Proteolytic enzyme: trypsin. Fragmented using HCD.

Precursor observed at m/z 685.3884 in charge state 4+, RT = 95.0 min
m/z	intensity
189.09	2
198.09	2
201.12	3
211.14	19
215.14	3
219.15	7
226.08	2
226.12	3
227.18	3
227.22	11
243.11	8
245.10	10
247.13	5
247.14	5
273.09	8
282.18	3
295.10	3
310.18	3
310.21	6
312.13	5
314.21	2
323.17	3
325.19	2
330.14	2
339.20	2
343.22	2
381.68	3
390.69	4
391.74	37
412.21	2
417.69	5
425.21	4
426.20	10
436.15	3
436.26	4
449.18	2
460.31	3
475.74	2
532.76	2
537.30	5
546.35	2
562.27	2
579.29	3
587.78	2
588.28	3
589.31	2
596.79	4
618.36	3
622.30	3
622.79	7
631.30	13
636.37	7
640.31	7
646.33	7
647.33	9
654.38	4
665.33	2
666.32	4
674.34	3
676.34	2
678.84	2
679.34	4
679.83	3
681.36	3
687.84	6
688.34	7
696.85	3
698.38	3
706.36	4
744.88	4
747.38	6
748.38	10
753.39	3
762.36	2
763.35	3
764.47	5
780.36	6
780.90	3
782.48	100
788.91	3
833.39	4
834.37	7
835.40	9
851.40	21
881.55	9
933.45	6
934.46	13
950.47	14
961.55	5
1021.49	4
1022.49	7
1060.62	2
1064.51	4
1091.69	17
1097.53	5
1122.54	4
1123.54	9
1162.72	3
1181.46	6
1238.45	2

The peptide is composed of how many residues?
A total of 26 residues.

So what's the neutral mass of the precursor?
Applying (m/z − 1.00728) × 4 yields 2737.524 Da.

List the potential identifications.
QAHELSNAVNQSLLAAPLVPPQLTVK, firm, 99%

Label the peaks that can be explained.
201.12 is internal-LS, 211.14 is internal-PL, 215.14 is internal-LT, 226.12 is internal-PQ, 227.18 is internal-LL, 243.11 is internal-NQ, 282.18 is internal-APL, 310.21 is internal-PLV, 312.13 is internal-NQS-18, 314.21 is internal-SLL, 323.17 is internal-PPQ, 330.14 is internal-NQS, 339.20 is internal-PQL, 343.22 is y6^2, 381.68 is b7-18^2, 390.69 is b7^2, 391.74 is y7^2, 417.69 is b8-17^2, 426.20 is b8^2, 436.26 is internal-PPQL, 449.18 is b4-17, 460.31 is y4, 475.74 is b9^2, 532.76 is b10^2, 537.30 is internal-PPQLT, 546.35 is y10^2, 579.29 is b5, 587.78 is b11-18^2, 588.28 is b11-17^2, 596.79 is b11^2, 631.30 is b12-18^2, 636.37 is internal-PPQLTV, 640.31 is b12^2, 666.32 is b6, 687.84 is b13-18^2, 688.34 is b13-17^2, 696.85 is b13^2, 744.88 is b14-17^2, 753.39 is b14^2, 762.36 is b7-18, 764.47 is y7-18, 780.36 is b7, 782.48 is y7, 788.91 is b15^2, 833.39 is b8-18, 851.40 is b8, 881.55 is y8, 933.45 is b9-17, 950.47 is b9, 1064.51 is b10, 1091.69 is y10, 1162.72 is y11